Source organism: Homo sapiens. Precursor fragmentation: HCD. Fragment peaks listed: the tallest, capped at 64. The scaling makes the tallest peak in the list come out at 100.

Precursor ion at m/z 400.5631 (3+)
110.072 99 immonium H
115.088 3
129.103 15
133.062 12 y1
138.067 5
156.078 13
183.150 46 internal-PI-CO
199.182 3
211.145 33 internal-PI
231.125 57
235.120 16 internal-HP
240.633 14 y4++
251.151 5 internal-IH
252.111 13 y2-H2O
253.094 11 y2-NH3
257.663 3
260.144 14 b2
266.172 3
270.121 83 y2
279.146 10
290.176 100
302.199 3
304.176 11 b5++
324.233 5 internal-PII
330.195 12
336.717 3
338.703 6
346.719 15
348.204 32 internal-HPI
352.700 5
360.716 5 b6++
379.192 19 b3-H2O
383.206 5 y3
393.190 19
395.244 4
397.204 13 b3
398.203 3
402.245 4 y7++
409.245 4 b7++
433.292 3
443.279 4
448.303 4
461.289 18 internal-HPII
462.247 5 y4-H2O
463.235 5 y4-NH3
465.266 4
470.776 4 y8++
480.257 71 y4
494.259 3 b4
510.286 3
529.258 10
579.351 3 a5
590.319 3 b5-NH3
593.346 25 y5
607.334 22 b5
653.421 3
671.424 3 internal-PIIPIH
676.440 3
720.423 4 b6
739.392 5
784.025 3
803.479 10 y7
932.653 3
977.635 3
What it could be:
  MKHPIIPIHN (0.99)
Mods: none; Chemical formula: C55H90N16O12S; Mass error: +2.5 ppm; Share of listed intensity explained: 65%; Residues whose order the peaks leave open: M1-K2